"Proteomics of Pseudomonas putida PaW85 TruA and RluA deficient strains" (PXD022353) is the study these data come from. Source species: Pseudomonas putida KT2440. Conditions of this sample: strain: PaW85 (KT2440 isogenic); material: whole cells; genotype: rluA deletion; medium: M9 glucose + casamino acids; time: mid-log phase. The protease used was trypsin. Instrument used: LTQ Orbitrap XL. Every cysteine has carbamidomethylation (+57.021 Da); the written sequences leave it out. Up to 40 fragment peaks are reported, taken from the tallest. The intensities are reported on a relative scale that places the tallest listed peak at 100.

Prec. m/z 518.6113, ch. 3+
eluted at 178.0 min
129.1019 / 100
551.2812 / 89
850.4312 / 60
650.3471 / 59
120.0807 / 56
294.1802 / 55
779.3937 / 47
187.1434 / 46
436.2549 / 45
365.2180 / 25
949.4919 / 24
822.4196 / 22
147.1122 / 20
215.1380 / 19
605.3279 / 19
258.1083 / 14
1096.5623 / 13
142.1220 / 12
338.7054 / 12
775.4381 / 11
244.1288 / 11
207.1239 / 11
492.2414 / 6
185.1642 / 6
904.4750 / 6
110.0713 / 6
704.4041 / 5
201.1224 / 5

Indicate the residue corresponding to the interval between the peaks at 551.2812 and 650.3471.
The difference is 99.0659, which corresponds to valine (V), residue mass 99.0684.

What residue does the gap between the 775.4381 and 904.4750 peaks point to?
Observed difference: 129.0369. Matching residue: glutamate (E). Residue mass: 129.0426.

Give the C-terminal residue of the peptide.
Lysine, symbol K.

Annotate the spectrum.
y1 +K = 147.1122; y2 +F = 294.1802; y3 +A = 365.2180; y4 +A = 436.2549; y5 +D = 551.2812; y6 +V = 650.3471; y7 +E = 779.3937; y8 +A = 850.4312; y9 +V = 949.4919; y10 +F = 1096.5623; b2 +LT = 215.1380; b5 +DKF = 605.3279; b6 +V = 704.4041; b7 +A = 775.4381; b8 +E = 904.4750; y1-H2O = 129.1019; a2 = 187.1434; int. DK = 244.1288; int. DAA = 258.1083; int. TDKF = 492.2414; immonium F = 120.0807

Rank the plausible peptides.
LTDKFVAEVDAAFK, 0.99